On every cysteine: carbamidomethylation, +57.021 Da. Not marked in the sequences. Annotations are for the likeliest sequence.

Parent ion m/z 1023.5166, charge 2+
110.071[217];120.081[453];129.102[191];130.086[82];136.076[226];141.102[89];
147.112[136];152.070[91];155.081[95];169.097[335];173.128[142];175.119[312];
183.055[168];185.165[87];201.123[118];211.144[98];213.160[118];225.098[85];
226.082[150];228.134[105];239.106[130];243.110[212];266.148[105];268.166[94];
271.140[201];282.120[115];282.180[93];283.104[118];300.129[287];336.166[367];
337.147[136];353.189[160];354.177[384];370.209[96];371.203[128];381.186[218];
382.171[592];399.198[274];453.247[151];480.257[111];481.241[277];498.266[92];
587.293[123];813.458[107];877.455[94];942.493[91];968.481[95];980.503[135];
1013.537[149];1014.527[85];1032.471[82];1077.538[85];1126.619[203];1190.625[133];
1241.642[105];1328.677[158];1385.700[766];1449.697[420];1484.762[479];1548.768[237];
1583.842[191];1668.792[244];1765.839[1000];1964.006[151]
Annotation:
y1 +R: 175.119
y7: 877.455
y9 +AE: 1077.538
y10 +I: 1190.625
y13 +GSD: 1449.697
y14 +V: 1548.768
b2 +QN: 243.110
b3 +G: 300.129
b4 +V: 399.198
b5 +V: 498.266
y5-CH4SO: 587.293
y7-CH4SO: 813.458
y9-CH4SO: 1013.537
y10-CH4SO: 1126.619
y11-CH4SO: 1241.642
y12-CH4SO: 1328.677
y13-CH4SO: 1385.700
y14-CH4SO: 1484.762
y15-CH4SO: 1583.842
b2-H2O: 225.098
b2-NH3: 226.082
b3-H2O: 282.120
b3-NH3: 283.104
b4-H2O: 381.186
b4-NH3: 382.171
b5-H2O: 480.257
b5-NH3: 481.241
a4: 371.203
internal-NGV: 271.140
internal-NGVV: 370.209
First choice: QNGVVVGSDIAELLM[Oxidation]NNTR (confidence 99%)
Modifications: oxidation on M15; Calculated monoisotopic mass: 2045.0212 Da; Mass error: -1.2 ppm; Matched intensity: 51%; Order not fixed by the main ion series: Q1-N2, G7-D9, A11-E12, L13-T18

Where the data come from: Species in the dataset: Spodoptera frugiperda and Trichoplusia ni. The sample: strain: Sf21; material: cells; extract: tryptic peptides, high pH reversed-phase prefractionated; method: MaxQuant Andromeda peak list, HCD FTMS. Proteins were subjected to digestion with trypsin. Multiply charged fragments may be listed at their singly charged m/z, since the data were charge-deconvoluted.